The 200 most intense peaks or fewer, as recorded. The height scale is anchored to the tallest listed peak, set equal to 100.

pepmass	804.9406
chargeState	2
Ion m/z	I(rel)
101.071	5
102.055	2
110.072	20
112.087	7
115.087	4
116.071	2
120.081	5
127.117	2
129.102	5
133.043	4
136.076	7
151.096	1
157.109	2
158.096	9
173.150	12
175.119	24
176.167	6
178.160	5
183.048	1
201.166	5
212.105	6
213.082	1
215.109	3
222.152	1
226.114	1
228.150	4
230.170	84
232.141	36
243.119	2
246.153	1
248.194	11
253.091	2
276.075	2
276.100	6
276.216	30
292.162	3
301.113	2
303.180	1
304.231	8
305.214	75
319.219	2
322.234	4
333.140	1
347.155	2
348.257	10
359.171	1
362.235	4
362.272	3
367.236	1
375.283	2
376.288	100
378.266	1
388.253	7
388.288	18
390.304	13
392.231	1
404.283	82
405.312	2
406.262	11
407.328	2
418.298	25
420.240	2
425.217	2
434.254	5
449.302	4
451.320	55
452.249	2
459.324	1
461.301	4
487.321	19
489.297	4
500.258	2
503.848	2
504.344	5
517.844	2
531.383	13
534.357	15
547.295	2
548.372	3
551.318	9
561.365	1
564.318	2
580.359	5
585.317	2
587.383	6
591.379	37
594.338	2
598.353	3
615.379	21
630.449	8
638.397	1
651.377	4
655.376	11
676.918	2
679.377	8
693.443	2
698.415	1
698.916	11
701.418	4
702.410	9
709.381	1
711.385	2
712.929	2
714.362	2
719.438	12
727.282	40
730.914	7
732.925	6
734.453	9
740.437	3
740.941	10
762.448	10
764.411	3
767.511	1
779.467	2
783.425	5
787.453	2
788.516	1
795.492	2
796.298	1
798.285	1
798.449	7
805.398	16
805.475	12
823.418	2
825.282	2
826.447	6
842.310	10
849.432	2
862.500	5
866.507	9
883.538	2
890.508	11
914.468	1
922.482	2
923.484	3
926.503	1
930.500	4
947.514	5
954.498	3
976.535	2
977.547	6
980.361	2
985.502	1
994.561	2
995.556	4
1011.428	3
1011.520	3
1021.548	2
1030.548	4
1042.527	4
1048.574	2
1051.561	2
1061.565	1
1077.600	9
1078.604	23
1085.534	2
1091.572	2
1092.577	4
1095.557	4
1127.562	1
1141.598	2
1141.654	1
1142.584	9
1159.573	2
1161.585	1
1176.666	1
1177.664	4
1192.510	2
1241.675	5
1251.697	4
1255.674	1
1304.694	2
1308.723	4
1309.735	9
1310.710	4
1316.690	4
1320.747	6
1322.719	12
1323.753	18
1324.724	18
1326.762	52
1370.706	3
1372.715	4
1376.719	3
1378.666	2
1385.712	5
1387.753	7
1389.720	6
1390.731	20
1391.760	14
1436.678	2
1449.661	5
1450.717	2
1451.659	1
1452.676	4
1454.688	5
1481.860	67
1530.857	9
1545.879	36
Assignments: 101.071 immonium Q, 120.081 immonium F, 305.214 tag ion, 376.288 a1, 404.283 b1, 451.320 y1, 487.321 b2-CH4SO, 534.357 y2-CH4SO, 551.318 b2, 591.379 y3-CH4SO, 598.353 y2, 615.379 b3-CH4SO, 651.377 a3, 655.376 y3, 679.377 b3, 719.438 y4-CH4SO, 762.448 b4-CH4SO, 798.449 a4, 826.447 b4, 866.507 y5-CH4SO, 890.508 b5-CH4SO, 926.503 a5, 930.500 y5, 954.498 b5, 994.561 y6-CH4SO, 1011.520 b6, 1141.598 y7-CH4SO
Peptide: (+304.21)-VM(+15.99)QFQGM(+15.99)K(+304.21), probability 0.99
Elemental formula: C58[13C]14H119N13[15N]4O19S2
Mass error: +0.4 ppm
Explained intensity: 31%
Organism: Homo sapiens
Observed mass: 1607.867 Da
Stretches of unproven order: none

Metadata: The sample under study is from Homo sapiens. Experimental condition: strain: HepaRG. The sample was digested using trypsin.